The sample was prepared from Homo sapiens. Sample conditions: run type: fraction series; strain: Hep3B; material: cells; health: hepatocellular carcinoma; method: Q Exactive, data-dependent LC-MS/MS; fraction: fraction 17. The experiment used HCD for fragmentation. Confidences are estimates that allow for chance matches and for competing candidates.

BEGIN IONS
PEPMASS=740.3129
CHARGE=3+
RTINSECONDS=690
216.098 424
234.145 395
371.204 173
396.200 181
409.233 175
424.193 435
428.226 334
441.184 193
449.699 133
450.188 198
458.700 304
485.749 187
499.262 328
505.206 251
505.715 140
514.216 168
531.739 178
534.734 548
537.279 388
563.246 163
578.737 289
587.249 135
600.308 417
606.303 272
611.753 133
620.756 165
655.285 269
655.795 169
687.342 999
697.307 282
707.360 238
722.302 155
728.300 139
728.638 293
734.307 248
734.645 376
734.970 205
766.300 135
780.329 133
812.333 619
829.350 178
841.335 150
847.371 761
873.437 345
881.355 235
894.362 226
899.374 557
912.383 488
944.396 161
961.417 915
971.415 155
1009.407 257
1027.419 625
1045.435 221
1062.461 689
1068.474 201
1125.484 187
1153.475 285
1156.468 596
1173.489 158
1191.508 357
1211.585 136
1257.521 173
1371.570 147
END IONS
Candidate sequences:
- SGAAHLC[Carbamidomethyl]DSQETNC[Carbamidomethyl]STAGHSK via the M+1 peak (fairly confident)
Mods: carbamidomethylation on C7 and carbamidomethylation on C14 | Molecular formula: C85H136N30O36S2 | Calculated mass: 2216.9175 Da | Cleavages seen: 16 of 20 | Protein match: Ubiquitin carboxyl-terminal hydrolase 36 (USP36, Q9P275) | Protein positions: 632-652 | Order not shown by the fragments: S1-A3, A4-H5, S20-K21
Peak assignments:
mz,ion
216.098,b3
234.145,y2
371.204,y3
396.200,a5
424.193,b5
428.226,y4
441.184,b9-H2O^2+
450.188,b9^2+
499.262,y5
505.206,b10-H2O^2+
514.216,b10^2+
531.739,y10^2+
537.279,b6
578.737,b11^2+
587.249,y11-H2O^2+
600.308,y6
620.756,b12-NH3^2+
687.342,y7
697.307,b7
734.307,precursor-NH3^3+
734.645,precursor-NH3^3+ 13C
766.300,b14^2+
812.333,b8
841.335,y15^2+
847.371,y8
881.355,b9-H2O
899.374,b9
944.396,y9-NH3
961.417,y9
1009.407,b10-H2O
1027.419,b10
1045.435,y10-NH3
1062.461,y10
1156.468,b11
1173.489,y11-H2O
1191.508,y11
1257.521,b12
1371.570,b13